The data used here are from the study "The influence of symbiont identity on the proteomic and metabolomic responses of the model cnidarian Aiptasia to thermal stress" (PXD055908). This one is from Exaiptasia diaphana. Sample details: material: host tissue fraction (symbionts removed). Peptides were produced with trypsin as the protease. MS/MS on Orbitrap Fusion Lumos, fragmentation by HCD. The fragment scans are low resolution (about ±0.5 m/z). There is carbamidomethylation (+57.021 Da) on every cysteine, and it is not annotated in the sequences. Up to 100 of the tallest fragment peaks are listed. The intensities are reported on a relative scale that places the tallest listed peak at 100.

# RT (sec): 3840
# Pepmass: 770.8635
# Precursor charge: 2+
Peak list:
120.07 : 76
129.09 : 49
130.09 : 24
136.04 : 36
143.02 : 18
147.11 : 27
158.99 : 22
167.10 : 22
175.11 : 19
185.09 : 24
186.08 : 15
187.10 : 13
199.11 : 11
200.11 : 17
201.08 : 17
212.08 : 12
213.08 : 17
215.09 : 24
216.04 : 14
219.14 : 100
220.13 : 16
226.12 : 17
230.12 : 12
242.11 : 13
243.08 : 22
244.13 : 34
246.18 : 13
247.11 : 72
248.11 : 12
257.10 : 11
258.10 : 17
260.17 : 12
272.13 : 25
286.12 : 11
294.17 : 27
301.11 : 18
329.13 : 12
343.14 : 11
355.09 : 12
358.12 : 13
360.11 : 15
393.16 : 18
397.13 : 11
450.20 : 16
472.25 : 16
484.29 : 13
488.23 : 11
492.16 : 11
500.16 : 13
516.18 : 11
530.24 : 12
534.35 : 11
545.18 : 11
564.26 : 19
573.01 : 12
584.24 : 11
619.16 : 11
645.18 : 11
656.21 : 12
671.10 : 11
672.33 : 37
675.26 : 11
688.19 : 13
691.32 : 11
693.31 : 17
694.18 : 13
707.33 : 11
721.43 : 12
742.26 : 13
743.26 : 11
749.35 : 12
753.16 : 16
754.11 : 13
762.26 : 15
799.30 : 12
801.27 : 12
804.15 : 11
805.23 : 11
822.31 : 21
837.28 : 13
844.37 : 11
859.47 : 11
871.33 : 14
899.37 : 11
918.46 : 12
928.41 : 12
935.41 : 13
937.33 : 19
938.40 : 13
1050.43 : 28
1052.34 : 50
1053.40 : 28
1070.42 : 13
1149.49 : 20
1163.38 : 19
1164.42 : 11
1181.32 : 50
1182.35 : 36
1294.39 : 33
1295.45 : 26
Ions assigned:
ion	m/z
y1+	147.11
y2+	294.17
y3+	393.16
y4+	450.20
y5+	564.26
y6+	693.31
y7+	822.31
y8+	937.33
y9+	1052.34
y10+	1181.32
y11+	1294.39
b2+	247.11
b3+	360.11
y1-H2O+	129.09
a2+	219.14
y8+ 13C	938.40
y9+ 13C	1053.40
y10+ 13C	1182.35
y11+ 13C	1295.45
Hits:
  FVIEDDEENGVFK	secure
Mods: none
Chemical formula: C69H101N15O25
Mass error: +2.0 ppm
Cleavages seen: 11 of 12
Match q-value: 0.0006
Protein: non-specific serine/threonine protein kinase (A0A913YCT5)
Residues: 9175-9187
Taxon: Exaiptasia diaphana
Order not shown by the fragments: F1-V2